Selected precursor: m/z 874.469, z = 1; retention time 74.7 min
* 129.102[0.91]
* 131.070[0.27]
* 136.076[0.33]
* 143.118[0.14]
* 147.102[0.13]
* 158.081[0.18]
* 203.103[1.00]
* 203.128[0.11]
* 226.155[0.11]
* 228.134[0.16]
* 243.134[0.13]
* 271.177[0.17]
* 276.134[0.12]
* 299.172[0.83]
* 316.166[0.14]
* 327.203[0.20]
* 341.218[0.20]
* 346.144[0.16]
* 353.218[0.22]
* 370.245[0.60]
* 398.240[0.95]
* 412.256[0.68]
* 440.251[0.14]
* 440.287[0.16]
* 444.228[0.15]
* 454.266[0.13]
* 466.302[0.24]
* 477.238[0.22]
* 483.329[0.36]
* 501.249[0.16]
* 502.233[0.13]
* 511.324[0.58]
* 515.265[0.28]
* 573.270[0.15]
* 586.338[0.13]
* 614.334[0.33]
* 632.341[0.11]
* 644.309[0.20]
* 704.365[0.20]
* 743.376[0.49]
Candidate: VAAGVLCEL
Chance of being right: 99%
Molecular formula: C38H67N9O12S; Theoretical neutral mass: 873.4630 Da; Explained intensity: 48%; Bond coverage: 6 of 8
Peak assignments: [(143.118, "a2"), (228.134, "internal AGV"), (243.134, "y2-H2O"), (271.177, "a4"), (299.172, "b4"), (341.218, "internal AGVL"), (346.144, "y3-H2O"), (370.245, "a5"), (398.240, "b5"), (477.238, "y4"), (483.329, "a6"), (511.324, "b6"), (586.338, "a7"), (614.334, "b7"), (704.365, "y7"), (743.376, "b8")]

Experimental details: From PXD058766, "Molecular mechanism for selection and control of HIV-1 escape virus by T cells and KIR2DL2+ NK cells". Organisms in this study: Homo sapiens and Human immunodeficiency virus 1. Recorded for this sample: strain: CD4.221-C*12:02; material: B lymphoblastoid cells; treatment: HIV-1 NL4-3 PolV472A infection; genotype: virus Pol V472A mutant; time: 3 days post infection; extract: HLA class I peptides (W6/32 immunoprecipitation); fraction: even fraction pool. A protease was not used on the sample before the peptides were measured. Spectrometer: Q Exactive HF.